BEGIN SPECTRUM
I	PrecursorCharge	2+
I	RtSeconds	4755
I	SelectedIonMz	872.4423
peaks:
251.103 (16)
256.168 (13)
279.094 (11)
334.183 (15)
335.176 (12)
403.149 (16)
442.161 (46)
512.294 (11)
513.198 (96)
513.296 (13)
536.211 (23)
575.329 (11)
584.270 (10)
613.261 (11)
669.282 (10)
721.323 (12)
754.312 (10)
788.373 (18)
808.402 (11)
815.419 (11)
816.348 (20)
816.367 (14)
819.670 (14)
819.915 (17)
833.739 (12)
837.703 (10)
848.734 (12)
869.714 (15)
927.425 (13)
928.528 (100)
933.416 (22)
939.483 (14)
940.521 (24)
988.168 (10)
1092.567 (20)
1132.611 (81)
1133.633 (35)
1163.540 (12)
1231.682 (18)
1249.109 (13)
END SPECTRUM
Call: DYYAVGFPTGINIWK (strong, 90%)
PTMs: none
Precursor mass error: +1.9 ppm
Neutral mass: 1742.870 Da
Fragment assignments:
- y8, 928.528
- y10, 1132.611
- y11, 1231.682
- b2, 279.094
- b3, 442.161
- b4, 513.198
- b6, 669.282
- b7, 816.348
- a2, 251.103

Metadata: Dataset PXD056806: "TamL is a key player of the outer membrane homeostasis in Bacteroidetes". Source species: Flavobacterium johnsoniae. Sample conditions: medium: CYE medium. The digesting enzyme was trypsin. Acquired on timsTOF Pro.